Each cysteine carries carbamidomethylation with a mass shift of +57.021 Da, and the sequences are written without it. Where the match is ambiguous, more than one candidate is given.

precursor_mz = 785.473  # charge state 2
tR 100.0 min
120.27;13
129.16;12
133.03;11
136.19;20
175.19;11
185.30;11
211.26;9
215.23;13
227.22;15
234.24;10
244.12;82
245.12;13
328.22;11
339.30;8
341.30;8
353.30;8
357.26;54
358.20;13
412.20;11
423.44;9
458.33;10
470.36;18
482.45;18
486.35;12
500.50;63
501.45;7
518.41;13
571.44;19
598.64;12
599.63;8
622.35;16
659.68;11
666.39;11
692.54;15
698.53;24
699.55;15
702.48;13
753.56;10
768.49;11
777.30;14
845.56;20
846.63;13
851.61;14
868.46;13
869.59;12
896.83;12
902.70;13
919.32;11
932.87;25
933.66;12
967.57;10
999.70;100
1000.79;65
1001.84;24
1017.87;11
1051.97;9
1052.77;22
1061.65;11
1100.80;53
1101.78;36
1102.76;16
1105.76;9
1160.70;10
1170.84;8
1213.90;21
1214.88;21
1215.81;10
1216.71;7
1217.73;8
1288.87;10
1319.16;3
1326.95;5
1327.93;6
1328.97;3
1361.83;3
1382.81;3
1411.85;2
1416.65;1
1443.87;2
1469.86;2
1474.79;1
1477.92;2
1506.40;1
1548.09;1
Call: DQIITPPLPLPPLR (confidence 99%)
Elemental formula: C74H124N18O19
Share of listed intensity explained: 47%
Bonds covered: 8 of 13
Neutral mass: 1568.931 Da
Residues the ladder does not order: D1-Q2, P7-L8, P9-L10, P11-L13
Annotated peaks: y1 = 175.19 | y4 = 482.45 | y6 = 692.54 | y8 = 902.70 | y9 = 999.70 | y9(2+) = 500.50 | y10 = 1100.80 | y11 = 1213.90 | y12 = 1326.95 | b2 = 244.12 | b3 = 357.26 | b4 = 470.36 | b5 = 571.44 | b2-NH3 = 227.22 | b3-H2O = 339.30 | b3 iso1 = 358.20 | y9 iso1 = 1000.79 | y10 iso1 = 1101.78

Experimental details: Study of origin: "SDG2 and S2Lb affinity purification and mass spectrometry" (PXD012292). The sample derives from Arabidopsis thaliana. Anti-GFP or anti-MYC trap immunoprecipitation from 10-day-old seedlings in modified RIPA buffer; single SDS-PAGE gel slice, in-gel trypsin/LysC digestion; nanoLC C18 100-min gradient on Orbitrap Fusion, HCD MS/MS in ion trap. Proteins were subjected to digestion with trypsin. The spectra were recorded on Orbitrap Fusion. Low-resolution MS/MS; allow 0.5 m/z on fragment masses.